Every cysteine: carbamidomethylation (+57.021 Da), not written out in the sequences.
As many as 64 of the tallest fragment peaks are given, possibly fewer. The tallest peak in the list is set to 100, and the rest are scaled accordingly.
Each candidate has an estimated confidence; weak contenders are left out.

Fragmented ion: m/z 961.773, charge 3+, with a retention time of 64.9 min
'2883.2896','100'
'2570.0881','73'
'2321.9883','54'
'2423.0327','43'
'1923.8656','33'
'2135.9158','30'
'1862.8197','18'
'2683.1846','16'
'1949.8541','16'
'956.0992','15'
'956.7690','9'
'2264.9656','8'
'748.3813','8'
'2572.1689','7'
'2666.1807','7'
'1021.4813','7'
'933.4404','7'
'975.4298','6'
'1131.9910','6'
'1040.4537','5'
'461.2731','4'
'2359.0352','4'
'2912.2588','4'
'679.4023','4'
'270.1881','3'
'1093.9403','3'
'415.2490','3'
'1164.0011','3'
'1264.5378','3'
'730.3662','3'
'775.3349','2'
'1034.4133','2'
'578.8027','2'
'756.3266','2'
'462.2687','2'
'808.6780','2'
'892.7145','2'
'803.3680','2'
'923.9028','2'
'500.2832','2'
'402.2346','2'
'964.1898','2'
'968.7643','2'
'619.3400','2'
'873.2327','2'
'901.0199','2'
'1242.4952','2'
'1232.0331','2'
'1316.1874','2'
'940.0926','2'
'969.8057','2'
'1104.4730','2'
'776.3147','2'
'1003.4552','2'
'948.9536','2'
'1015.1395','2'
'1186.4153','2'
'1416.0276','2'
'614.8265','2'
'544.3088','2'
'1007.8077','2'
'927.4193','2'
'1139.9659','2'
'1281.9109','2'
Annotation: {"679.4023": "y6", "803.3680": "y13++", "1862.8197": "y15", "1949.8541": "y16", "975.4298": "y16++", "2135.9158": "y18", "2264.9656": "y19", "2321.9883": "y20", "2423.0327": "y21", "2570.0881": "y22", "2683.1846": "y23", "461.2731": "b4", "619.3400": "b6", "748.3813": "b7", "1021.4813": "b10", "2359.0352": "y21-CH4SO", "2666.1807": "y23-NH3", "544.3088": "b5-H2O", "730.3662": "b7-H2O", "1003.4552": "b10-H2O", "1093.9403": "b19-H2O++", "956.0992": "parent-NH3+++", "2883.2896": "parent"}
Hits:
- SLLFTGEGESPCCM(+15.99)ADNYRPPQPLK [0.90]
Bonds covered: 10 of 24; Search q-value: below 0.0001; Source protein: Carbonic anhydrase (cahz, A0A8C9XRC7); Protein positions: 227-251; Measured neutral mass: 2882.297 Da

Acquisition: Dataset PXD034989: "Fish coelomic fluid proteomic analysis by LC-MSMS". Digestion was done with trypsin. For these measurements the instrument was timsTOF Pro.